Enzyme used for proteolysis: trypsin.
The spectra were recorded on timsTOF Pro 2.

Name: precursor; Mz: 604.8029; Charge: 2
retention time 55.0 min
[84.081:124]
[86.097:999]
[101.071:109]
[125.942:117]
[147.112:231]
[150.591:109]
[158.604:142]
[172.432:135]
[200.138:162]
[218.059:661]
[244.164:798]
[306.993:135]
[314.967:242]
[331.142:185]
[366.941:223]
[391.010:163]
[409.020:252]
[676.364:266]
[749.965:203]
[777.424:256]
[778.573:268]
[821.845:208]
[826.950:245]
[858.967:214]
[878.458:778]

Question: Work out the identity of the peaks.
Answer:
ion	m/z
y1 +K	147.112
y2 +P	244.164
y6	676.364
y8 +TT	878.458
b2 +C(+57.02)G	218.059
b3 +L	331.142
K-NH3 immonium	84.081
L/I immonium	86.097

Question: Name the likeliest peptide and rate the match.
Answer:
* C(+57.02)GLTTLDGFPK: very strong

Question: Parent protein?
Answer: U2A'/phosphoprotein 32 family A C-terminal domain-containing protein (GSPATT00017824001, A0DKC8), residues 53 to 63.

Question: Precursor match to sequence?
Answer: Computed m/z 604.8026, giving +0.4 ppm error.